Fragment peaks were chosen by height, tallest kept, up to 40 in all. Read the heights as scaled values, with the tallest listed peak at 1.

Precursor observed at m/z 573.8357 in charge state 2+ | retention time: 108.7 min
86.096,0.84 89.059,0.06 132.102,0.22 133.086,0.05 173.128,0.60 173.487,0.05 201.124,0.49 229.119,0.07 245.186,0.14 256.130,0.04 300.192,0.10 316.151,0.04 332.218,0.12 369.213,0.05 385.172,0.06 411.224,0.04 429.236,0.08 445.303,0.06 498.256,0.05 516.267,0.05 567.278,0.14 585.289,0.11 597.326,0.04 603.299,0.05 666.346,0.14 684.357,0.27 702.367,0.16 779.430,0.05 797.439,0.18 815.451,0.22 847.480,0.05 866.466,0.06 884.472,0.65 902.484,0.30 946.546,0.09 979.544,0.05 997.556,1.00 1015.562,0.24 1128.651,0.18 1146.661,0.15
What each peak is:
y1 +L: 132.102
y2 +L: 245.186
y3 +S: 332.218
y4 +I: 445.303
y8: 847.480
y9 +V: 946.546
b2 +SI: 201.124
b3 +V: 300.192
b4 +E: 429.236
b5 +S: 516.267
b6 +S: 603.299
b7 +V: 702.367
b8 +I: 815.451
b9 +S: 902.484
b10 +L: 1015.562
b4-H2O: 411.224
b5-H2O: 498.256
b6-H2O: 585.289
b7-H2O: 684.357
b8-H2O: 797.439
b9-H2O: 884.472
b10-H2O: 997.556
a2: 173.128
p: 1146.661
internal VE: 229.119
internal VES: 316.151
Imm-L/I: 86.096
Top candidate: SIVESSVISLL (confident, 99%)
Modifications: none; Theoretical neutral mass: 1145.6544 Da; Precursor mass error: +2.2 ppm; Matched intensity: 87%; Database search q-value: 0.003; Source protein: WD repeat-containing protein 11 (WDR11, Q9BZH6); Species: Homo sapiens; Neutral mass: 1145.657 Da; Residues the ladder does not order: S1-I2

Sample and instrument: Sample organism: Homo sapiens. Experimental condition: run type: fraction series; strain: SK-N-MC expressing HLA-A*02:01; material: cells; health: Ewing sarcoma; treatment: untreated; extract: HLA class I peptides (bb7.2 immunoprecipitation); fraction: 2. The peptides under study were measured in the absence of a protease digestion step. The spectra were recorded on Orbitrap Fusion.